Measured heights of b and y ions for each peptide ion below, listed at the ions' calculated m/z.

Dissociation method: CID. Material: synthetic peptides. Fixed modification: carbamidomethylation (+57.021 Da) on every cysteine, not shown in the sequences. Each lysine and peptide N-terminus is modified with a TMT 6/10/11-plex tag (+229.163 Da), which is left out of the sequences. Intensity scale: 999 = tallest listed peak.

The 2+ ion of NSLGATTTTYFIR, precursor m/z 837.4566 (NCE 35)
288.203	11	y2
344.213	272	b1
400.719	34	y6^2
431.245	397	b2
435.271	57	y3
451.243	11	y7^2
544.329	307	b3
598.335	79	y4
601.351	318	b4
672.388	375	b5
699.382	79	y5
773.435	295	b6
800.430	148	y6
874.483	125	b7
901.478	193	y7
975.531	91	b8
1002.525	397	y8
1073.563	227	y9
1076.578	170	b9
1130.584	999	y10
1239.642	148	b10
1243.668	375	y11
1330.700	397	y12
1386.710	227	b11
1499.794	193	b12

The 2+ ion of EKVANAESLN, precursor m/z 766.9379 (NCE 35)
359.213	30	b1
500.813	140	b5^2
536.332	140	b6^2
587.835	10	y9^2
600.853	609	b7^2
644.369	999	b8^2
700.911	639	b9^2
716.471	30	b2
718.337	40	y7
815.539	40	b3
886.576	40	b4
1000.619	40	b5
1071.656	40	b6
1174.663	20	y9
1200.699	40	b7
1287.731	20	b8

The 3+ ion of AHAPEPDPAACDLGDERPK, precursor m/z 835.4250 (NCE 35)
301.207	60	b1
315.218	40	y3^2
376.276	70	y1
379.740	250	y4^2
416.729	10	b6^2
437.253	20	y5^2
438.266	150	b2
465.764	20	y6^2
473.328	110	y2
474.243	40	b7^2
509.303	260	b3
522.306	190	y7^2
522.769	90	b8^2
558.288	20	b9^2
579.819	10	y8^2
593.806	20	b10^2
606.356	10	b4
629.430	30	y3
659.835	20	y9^2
673.822	10	b11^2
695.353	40	y10^2
730.872	280	y11^2
731.335	70	b12^2
735.399	160	b5
758.472	160	y4
779.398	999	y12^2
787.877	30	b13^2
873.499	10	y5
885.438	140	y14^2
930.521	40	y6
938.423	10	b16^2
947.478	539	b7
949.959	30	y15^2
998.486	460	y16^2
1016.473	50	b17^2
1034.004	80	y17^2
1043.605	60	y7
1044.531	20	b8
1102.534	90	y18^2
1115.568	10	b9
1158.632	20	y8
1318.662	20	y9
1389.699	20	y10
1460.736	10	y11
1461.663	80	b12
1557.789	70	y12
1746.795	70	b15

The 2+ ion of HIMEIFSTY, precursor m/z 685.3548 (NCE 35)
283.129	186	y2
367.229	17	b1
370.161	169	y3
370.702	152	b4^2
427.244	880	b5^2
480.313	68	b2
500.778	982	b6^2
517.229	152	y4
544.294	322	b7^2
594.818	119	b8^2
611.354	102	b3
630.313	68	y5
740.396	322	b4
759.356	34	y6
853.480	999	b5
890.396	34	y7
1000.549	914	b6
1087.581	339	b7

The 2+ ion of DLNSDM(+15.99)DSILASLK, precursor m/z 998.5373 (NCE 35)
345.197	210	b1
376.276	460	y1
458.281	150	b2
489.360	190	y2
538.332	20	y8^2
572.324	110	b3
576.392	250	y3
611.849	40	y9^2
647.429	240	y4
659.356	30	b4
669.363	40	y10^2
712.879	10	y11^2
760.513	320	y5
769.900	50	y12^2
774.383	430	b5
826.442	150	y13^2
873.597	100	y6
921.419	160	b6
960.629	999	y7
1036.445	250	b7
1075.656	80	y8
1123.478	80	b8
1222.691	260	y9
1236.562	70	b9
1349.646	60	b10
1420.683	100	b11
1424.750	569	y11
1507.715	90	b12
1538.793	70	y12
1620.799	100	b13
1651.877	90	y13

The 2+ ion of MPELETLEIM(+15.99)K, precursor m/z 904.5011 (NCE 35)
361.211	749	b1
376.276	300	y1
458.263	50	b2
490.288	20	y6^2
523.311	160	y2
587.306	300	b3
636.395	230	y3
700.390	190	b4
724.399	160	y10^2
765.438	180	y4
829.433	440	b5
878.522	120	y5
930.480	120	b6
979.570	250	y6
1043.564	210	b7
1108.612	120	y7
1172.607	490	b8
1221.696	230	y8
1285.691	310	b9
1350.739	30	y9
1432.727	90	b10
1447.792	999	y10

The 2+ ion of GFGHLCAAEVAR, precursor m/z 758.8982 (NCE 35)
287.192	108	b1
345.224	243	y3
434.260	216	b2
451.231	351	b6^2
474.267	243	y4
486.750	378	b7^2
491.282	216	b3
513.761	81	y9^2
522.268	432	b8^2
542.272	54	y10^2
545.304	459	y5
586.790	999	b9^2
615.806	54	y11^2
616.341	216	y6
628.340	540	b4
636.324	297	b10^2
671.842	432	b11^2
741.424	783	b5
776.372	459	y7
889.456	459	y8
901.455	189	b6
972.492	189	b7
1026.515	243	y9
1043.529	216	b8
1083.536	459	y10
1172.572	486	b9
1230.605	162	y11
1271.640	162	b10
1342.677	270	b11

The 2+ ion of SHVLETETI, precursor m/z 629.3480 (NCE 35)
233.150	75	y2
333.710	32	b4^2
362.192	21	y3
398.232	161	b5^2
448.756	193	b6^2
454.261	54	b2
463.240	43	y4
513.277	999	b7^2
553.330	161	b3
563.801	763	b8^2
592.282	54	y5
666.414	226	b4
705.367	43	y6
795.456	333	b5
896.504	107	b6
1025.547	172	b7

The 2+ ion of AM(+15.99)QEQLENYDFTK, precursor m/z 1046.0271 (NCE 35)
376.276	222	y1
477.323	111	y2
624.392	999	y3
739.419	222	y4
833.402	111	b5
902.482	111	y5
946.487	111	b6
1016.525	444	y6
1145.568	222	y7
1258.652	111	y8
1386.710	111	y9
1467.662	333	b10